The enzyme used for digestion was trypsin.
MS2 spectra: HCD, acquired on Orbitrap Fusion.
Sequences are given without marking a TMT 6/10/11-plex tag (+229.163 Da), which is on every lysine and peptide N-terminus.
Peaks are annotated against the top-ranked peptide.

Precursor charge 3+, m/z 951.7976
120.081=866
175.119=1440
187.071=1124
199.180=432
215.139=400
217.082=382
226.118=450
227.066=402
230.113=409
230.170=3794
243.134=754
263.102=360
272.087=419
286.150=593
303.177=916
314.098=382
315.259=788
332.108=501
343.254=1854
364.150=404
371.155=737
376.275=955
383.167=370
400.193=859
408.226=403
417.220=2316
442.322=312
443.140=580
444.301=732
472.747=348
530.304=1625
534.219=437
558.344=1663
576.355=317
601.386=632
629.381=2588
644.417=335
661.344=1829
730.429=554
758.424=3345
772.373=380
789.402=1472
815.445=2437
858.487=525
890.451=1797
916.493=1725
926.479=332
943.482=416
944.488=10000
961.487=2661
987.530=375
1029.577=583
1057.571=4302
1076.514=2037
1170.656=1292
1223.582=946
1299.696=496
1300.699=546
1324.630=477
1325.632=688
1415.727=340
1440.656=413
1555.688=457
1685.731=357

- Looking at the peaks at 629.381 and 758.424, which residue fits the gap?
  The gap is 129.043, which matches glutamate (E), residue mass 129.043.

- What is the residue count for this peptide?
  A total of 23 residues.

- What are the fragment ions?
  175.119 y1; 303.177 y2; 417.220 y3; 530.304 y4; 661.344 y5; 789.402 y6; 890.451 y7; 961.487 y8; 1076.514 y9; 1223.582 y10; 1324.630 y11; 343.254 b1; 444.301 b2; 558.344 b3; 629.381 b4; 758.424 b5; 815.445 b6; 944.488 b7; 1057.571 b8; 1170.656 b9; 1299.696 b10; 286.150 y2-NH3; 400.193 y3-NH3; 772.373 y6-NH3; 943.482 y8-H2O; 926.479 b7-H2O; 315.259 a1; 601.386 a4; 730.429 a5; 916.493 a7; 1029.577 a8; 187.071 int. EG; 215.139 int. EL-CO; 217.082 int. DT; 230.113 int. TQ; 243.134 int. EL; 263.102 int. FD; 314.098 int. DDT-H2O; 332.108 int. DDT; 364.150 int. DTF; 120.081 F immonium; 230.170 whole tag; 1300.699 b10 iso1; 1325.632 y11 iso1

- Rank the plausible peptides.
  LTNAEGELLEDDTFDATQMLNQR
Match confidence: very strong, 99%
Other possibilities: none found